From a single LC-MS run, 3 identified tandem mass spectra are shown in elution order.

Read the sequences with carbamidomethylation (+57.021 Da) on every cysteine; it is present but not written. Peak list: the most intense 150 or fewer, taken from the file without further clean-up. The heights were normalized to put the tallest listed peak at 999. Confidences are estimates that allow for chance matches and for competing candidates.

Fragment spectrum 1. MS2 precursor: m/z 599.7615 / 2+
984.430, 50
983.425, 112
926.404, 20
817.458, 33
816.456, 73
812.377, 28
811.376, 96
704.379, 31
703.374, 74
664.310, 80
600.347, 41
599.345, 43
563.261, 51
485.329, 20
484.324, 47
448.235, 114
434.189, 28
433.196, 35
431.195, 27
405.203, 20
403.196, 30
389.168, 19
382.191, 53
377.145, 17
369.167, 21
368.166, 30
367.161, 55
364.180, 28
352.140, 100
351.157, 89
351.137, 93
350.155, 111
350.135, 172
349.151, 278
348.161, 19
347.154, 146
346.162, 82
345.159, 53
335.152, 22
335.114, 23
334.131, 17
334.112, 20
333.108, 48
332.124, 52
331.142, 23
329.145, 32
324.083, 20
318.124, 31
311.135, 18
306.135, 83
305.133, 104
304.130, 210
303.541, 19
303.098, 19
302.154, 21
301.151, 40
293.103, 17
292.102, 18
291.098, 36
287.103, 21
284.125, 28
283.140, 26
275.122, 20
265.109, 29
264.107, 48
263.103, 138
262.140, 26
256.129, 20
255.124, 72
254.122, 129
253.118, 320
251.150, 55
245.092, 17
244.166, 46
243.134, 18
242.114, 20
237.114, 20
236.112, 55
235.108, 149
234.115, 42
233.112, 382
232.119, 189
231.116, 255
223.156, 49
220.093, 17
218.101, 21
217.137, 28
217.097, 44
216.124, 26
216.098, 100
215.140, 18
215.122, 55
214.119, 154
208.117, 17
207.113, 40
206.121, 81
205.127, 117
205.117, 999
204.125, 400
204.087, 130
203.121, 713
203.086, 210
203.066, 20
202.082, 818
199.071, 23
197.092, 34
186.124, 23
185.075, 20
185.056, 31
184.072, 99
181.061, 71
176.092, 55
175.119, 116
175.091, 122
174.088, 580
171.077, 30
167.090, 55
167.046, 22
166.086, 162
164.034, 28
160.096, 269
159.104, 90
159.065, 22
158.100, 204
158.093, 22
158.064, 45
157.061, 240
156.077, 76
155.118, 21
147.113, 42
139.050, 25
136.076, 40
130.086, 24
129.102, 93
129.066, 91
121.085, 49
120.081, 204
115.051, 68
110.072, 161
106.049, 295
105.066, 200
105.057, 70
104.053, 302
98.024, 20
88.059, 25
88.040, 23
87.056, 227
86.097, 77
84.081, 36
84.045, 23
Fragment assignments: 175.119 y1 +R, 335.152 y2 +C, 448.235 y3 +L, 563.261 y4 +D, 664.310 y5 +T, 811.376 y6 +F, 926.404 y7 +D, 983.425 y8 +G, 216.098 b2 +SQ, 158.093 y1-NH3, 318.124 y2-NH3, 199.071 b2-NH3, 84.045 imm Q-NH3, 86.097 imm L/I, 88.040 imm D, 120.081 imm F, 121.085 imm F M+1, 812.377 y6 M+1, 984.430 y8 M+1
Assignment: SQGDFTDLCR (prob. 90%)
Calculated monoisotopic mass: 1197.5084 Da

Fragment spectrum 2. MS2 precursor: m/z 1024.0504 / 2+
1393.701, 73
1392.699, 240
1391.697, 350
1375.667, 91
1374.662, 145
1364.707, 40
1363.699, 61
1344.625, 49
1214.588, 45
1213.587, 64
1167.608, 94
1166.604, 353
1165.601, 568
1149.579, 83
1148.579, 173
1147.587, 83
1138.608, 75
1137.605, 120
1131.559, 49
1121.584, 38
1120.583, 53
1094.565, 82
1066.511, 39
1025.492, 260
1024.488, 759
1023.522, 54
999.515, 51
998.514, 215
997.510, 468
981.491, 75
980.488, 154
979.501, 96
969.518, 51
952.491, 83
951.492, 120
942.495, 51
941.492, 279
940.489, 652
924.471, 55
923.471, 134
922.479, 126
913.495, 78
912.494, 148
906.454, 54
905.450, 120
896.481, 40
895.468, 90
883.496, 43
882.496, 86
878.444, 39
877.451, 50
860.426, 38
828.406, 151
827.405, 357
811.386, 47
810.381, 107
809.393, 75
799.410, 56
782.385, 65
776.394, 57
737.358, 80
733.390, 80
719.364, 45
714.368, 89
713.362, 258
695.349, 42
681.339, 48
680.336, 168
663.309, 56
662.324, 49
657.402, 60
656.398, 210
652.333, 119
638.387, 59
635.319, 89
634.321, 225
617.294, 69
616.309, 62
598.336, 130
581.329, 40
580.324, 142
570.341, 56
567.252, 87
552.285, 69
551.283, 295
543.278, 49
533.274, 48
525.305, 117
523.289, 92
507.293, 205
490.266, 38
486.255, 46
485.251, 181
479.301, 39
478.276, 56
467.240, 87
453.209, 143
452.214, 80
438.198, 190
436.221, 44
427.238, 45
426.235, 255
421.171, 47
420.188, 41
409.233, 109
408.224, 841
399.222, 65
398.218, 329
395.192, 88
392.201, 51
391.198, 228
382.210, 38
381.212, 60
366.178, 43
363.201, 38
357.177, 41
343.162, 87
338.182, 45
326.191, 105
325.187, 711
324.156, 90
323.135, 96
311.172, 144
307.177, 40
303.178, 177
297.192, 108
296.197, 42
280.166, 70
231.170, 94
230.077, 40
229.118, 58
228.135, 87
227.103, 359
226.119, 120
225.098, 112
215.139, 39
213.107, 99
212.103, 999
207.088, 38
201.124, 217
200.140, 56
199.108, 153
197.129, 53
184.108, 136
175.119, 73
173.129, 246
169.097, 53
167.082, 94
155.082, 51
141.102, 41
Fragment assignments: 231.170 y2 +VL, 656.398 y6, 882.496 y8 +PE, 398.218 b3 +FLH, 485.251 b4 +S, 598.336 b5 +L, 713.362 b6 +D, 827.405 b7 +N, 940.489 b8 +L, 997.510 b9 +G, 1094.565 b10 +P, 1165.601 b11 +A, 1391.697 b13 +PE, 638.387 y6-H2O, 467.240 b4-H2O, 580.324 b5-H2O, 695.349 b6-H2O, 809.393 b7-H2O, 810.381 b7-NH3, 922.479 b8-H2O, 923.471 b8-NH3, 979.501 b9-H2O, 980.488 b9-NH3, 1147.587 b11-H2O, 1148.579 b11-NH3, 1374.662 b13-NH3, 570.341 a5, 799.410 a7, 912.494 a8, 969.518 a9, 1137.605 a11, 1363.699 a13, 226.119 GPA internal, 324.156 PEP internal, 325.187 PNL internal, 338.182 LHS internal, 343.162 LDN internal, 382.210 NLGP internal, 395.192 PAPE internal, 426.235 PNLT internal, 438.198 PEPN internal, 453.209 HSLD internal, 525.305 PNLTV internal, 551.283 PEPNL internal, 652.333 PEPNLT internal, 326.191 PNL internal M+1, 399.222 b3 M+1, 427.238 PNLT internal M+1, 486.255 b4 M+1, 552.285 PEPNL internal M+1, 581.329 b5-H2O M+1, 657.402 y6 M+1, 714.368 b6 M+1, 811.386 b7-NH3 M+1, 828.406 b7 M+1, 883.496 y8 M+1, 913.495 a8 M+1, 924.471 b8-NH3 M+1, 941.492 b8 M+1, 942.495 b8 M+2, 981.491 b9-NH3 M+1, 998.514 b9 M+1, 999.515 b9 M+2, 1138.608 a11 M+1, 1149.579 b11-NH3 M+1, 1166.604 b11 M+1, 1167.608 b11 M+2, 1364.707 a13 M+1, 1375.667 b13-NH3 M+1, 1392.699 b13 M+1, 1393.701 b13 M+2
Assignment: FLHSLDNLGPAPEPNLTVL (prob. 99%)
Calculated monoisotopic mass: 2046.0786 Da

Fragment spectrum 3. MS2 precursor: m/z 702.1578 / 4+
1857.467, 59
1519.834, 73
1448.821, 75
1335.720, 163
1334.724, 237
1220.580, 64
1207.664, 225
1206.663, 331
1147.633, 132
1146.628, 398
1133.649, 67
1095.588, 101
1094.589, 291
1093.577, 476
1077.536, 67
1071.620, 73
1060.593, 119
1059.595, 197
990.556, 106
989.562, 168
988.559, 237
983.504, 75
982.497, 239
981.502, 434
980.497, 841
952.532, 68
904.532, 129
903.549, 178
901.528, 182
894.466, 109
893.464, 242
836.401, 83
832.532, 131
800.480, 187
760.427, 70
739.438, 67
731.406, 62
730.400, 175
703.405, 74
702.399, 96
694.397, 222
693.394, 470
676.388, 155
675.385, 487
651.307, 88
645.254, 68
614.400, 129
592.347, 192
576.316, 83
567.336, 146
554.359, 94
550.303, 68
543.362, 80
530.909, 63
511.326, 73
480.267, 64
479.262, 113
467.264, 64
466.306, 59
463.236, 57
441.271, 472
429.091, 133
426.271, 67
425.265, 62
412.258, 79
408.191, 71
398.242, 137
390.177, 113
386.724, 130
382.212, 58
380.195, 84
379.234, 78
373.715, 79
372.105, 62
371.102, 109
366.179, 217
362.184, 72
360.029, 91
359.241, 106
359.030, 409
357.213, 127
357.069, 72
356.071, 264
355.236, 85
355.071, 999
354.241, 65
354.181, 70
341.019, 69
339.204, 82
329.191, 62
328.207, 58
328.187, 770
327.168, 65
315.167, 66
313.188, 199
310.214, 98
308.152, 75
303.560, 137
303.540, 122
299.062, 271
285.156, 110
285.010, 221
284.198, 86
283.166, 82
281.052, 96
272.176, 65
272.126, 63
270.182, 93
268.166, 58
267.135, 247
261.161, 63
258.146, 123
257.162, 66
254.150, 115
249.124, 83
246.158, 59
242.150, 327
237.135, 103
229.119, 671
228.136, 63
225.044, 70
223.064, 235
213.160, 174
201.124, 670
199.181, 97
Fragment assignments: 425.265 y3 +LHR, 567.336 y5 +AA, 730.400 y6 +Y, 893.464 y7 +Y, 980.497 y8 +S, 1093.577 y9 +I, 1206.663 y10 +L, 1334.724 y11 +Q, 237.135 b2 +VH, 366.179 b3 +E, 479.262 b4 +L, 592.347 b5 +L, 693.394 b6 +T, 800.480 b15^2+, 675.385 b6-H2O, 386.724 b7-H2O^2+, 1071.620 b10-H2O, 270.182 VVA internal, 284.198 VAL internal, 310.214 PLV internal, 313.188 ALQ internal, 355.236 LQL internal, 357.213 SVVA internal, 362.184 HEL-H2O internal, 380.195 HEL internal, 412.258 VALQ internal, 426.271 ALQL internal, 480.267 b4 M+1, 676.388 b6-H2O M+1, 694.397 b6 M+1, 731.406 y6 M+1, 894.466 y7 M+1, 981.502 y8 M+1, 982.497 y8 M+2, 983.504 y8 M+3, 1094.589 y9 M+1, 1095.588 y9 M+2, 1207.664 y10 M+1, 1335.720 y11 M+1
Assignment: VHELLTPLVSVVALQLISYYAALHR (prob. 99%)
Calculated monoisotopic mass: 2804.5953 Da

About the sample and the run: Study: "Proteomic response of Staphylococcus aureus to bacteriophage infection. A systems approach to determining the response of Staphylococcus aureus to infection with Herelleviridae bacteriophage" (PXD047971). Derived from Staphylococcus aureus. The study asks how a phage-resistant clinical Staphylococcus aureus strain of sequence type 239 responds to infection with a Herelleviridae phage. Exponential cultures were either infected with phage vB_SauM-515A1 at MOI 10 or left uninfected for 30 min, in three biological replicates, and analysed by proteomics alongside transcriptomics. Experimental condition: strain: SA191REV (sequence type 239); material: cells; medium: LB. Proteolytic enzyme: trypsin. MS instrument: Q Exactive HF.